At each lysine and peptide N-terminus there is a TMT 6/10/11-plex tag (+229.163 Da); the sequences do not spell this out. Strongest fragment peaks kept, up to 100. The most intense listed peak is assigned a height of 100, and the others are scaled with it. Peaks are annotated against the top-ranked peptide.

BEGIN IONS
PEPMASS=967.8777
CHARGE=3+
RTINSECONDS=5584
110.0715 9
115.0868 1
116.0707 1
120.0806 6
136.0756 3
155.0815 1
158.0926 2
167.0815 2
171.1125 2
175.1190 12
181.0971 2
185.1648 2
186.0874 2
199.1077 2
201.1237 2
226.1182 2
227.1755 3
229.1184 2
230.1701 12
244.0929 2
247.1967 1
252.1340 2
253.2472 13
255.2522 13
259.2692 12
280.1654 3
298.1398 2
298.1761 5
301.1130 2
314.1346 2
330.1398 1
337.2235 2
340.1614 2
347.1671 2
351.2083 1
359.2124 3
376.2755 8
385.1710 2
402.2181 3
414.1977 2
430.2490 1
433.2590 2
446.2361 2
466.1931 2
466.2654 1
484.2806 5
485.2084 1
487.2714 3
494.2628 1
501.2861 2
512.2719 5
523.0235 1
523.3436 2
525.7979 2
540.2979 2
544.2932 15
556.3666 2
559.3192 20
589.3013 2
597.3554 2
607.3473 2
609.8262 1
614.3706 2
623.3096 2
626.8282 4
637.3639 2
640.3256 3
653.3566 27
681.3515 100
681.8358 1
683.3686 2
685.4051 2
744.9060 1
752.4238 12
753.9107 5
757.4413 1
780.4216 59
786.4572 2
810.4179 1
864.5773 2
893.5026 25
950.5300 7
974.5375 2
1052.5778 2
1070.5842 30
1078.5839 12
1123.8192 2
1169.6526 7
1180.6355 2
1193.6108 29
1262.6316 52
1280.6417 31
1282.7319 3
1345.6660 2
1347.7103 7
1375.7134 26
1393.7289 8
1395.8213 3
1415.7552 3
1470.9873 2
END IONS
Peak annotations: {"175.1190": "y1 +R", "347.1671": "y3 +GD", "446.2361": "y4 +V", "559.3192": "y5 +L", "280.1654": "y5(2+)", "1070.5842": "y10", "1169.6526": "y11 +V", "1282.7319": "y12 +L", "1395.8213": "y13 +L", "359.2124": "b1 +E", "430.2490": "b2 +A", "487.2714": "b3 +G", "544.2932": "b4 +G", "681.3515": "b5 +H", "780.4216": "b6 +V", "893.5026": "b7 +I", "950.5300": "b8 +G", "1078.5839": "b9 +Q", "1193.6108": "b10 +D", "1280.6417": "b11 +S", "1393.7289": "b12 +L", "753.9107": "b13(2+) +I", "158.0926": "y1-NH3", "330.1398": "y3-NH3", "1052.5778": "y10-H2O", "1262.6316": "b11-H2O", "1375.7134": "b12-H2O", "744.9060": "b13-H2O(2+)", "653.3566": "a5", "752.4238": "a6", "171.1125": "int IG", "181.0971": "int PT-H2O", "186.0874": "int GQ", "199.1077": "int PT", "201.1237": "int SL", "227.1755": "int LI", "229.1184": "int DL", "244.0929": "int QD", "298.1761": "int VPT", "301.1130": "int GQD", "414.1977": "int IGQD", "512.2719": "int PTVVD", "110.0715": "immonium H", "230.1701": "cleaved tag"}
Potential peptides:
- EAGGHVIGQDSLILLVPTVVDLVGDR, confident, 99%
Modified residues: only the fixed ones; Precursor error: -2.1 ppm; Intensity explained: 78%; Backbone bonds with an ion: 20 of 25; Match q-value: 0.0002; Protein match: Uncharacterized protein (KIW84_053655, A0A9D5AJ26); Location: 140-165; Organism: Pisum sativum; Neutral mass: 2900.611 Da

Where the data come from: organism=Lathyrus oleraceus subsp. oleraceus. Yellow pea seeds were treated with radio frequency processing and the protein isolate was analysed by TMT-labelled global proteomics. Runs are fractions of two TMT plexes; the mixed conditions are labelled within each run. Conditions of this sample: material: seed protein isolate. Enzymatic digestion was performed using trypsin. The experiment used Q Exactive as its mass spectrometer.